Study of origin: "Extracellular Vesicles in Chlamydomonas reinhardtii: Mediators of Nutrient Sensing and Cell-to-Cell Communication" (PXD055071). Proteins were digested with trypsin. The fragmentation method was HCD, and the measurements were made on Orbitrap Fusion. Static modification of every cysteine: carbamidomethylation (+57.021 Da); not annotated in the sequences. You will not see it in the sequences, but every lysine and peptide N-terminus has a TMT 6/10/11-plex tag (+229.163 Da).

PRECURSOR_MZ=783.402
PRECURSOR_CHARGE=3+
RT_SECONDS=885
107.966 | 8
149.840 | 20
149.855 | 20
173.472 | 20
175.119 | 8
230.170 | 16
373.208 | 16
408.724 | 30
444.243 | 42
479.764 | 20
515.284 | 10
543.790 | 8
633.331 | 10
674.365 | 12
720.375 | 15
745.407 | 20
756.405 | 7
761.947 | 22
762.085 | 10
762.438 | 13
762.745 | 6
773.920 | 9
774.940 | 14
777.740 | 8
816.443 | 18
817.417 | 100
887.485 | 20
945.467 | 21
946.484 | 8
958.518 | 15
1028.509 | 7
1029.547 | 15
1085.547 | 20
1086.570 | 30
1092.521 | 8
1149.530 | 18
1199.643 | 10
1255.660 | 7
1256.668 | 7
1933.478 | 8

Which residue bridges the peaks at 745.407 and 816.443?
The residue matching the gap of 71.036 is alanine (A), residue mass 71.037.

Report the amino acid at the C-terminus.
Arginine, written R.

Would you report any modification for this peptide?
Yes. Mods: oxidation on M14.

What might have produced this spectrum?
SQTAGAAAAAGLGM(+15.99)GAPSGTGGSVR [confident, 99%]

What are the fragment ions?
  175.12 y1+
  230.17 tag ion
  633.33 y7+
  674.37 b5+
  720.38 y8+
  745.41 b6+
  816.44 b7+
  817.42 y9+
  887.49 b8+
  945.47 y11+
  958.52 b9+
  1028.51 y12-CH4SO+
  1029.55 b10+
  1086.57 b11+
  1092.52 y12+
  1149.53 y13+
  1199.64 b12+
  1256.67 b13+

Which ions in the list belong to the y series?
y1, y7, y8, y9, y11, y12 and y13.

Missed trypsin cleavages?
Missed cleavages: none.

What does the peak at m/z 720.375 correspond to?
m/z 720.375 = y8+; the last 8 residues (SGTGGSVR), charge 1+.

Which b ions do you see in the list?
b5, b6, b7, b8, b9, b10, b11, b12 and b13.